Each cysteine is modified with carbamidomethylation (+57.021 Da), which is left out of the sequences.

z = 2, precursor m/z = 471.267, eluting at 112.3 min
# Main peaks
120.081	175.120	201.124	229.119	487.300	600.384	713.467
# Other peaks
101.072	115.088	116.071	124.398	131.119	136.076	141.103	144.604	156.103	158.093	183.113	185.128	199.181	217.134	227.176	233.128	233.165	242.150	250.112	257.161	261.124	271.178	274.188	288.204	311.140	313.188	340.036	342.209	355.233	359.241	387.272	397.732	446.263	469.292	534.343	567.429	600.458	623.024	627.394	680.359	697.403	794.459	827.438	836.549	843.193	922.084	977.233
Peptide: FPYFLVR
ID confidence: 0.99
Monoisotopic mass: 940.5171 Da; Cleavages seen: 6 of 6; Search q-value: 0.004; Protein: Thiol S-methyltransferase TMT1A (TMT1A, Q9H8H3); Organism: Homo sapiens; Neutral mass: 940.519 Da
Peaks accounted for: 120.081 (Imm-F); 136.076 (Imm-Y); 158.093 (y1-NH3+); 175.120 (y1+); 217.134 (a2+); 257.161 (y2-NH3+); 274.188 (y2+); 387.272 (y3+); 397.732 (y6++); 534.343 (y4+); 697.403 (y5+); 794.459 (y6+)

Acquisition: This one is from Homo sapiens. For digestion, trypsin was used. Recorded with HCD fragmentation (instrument: Q Exactive).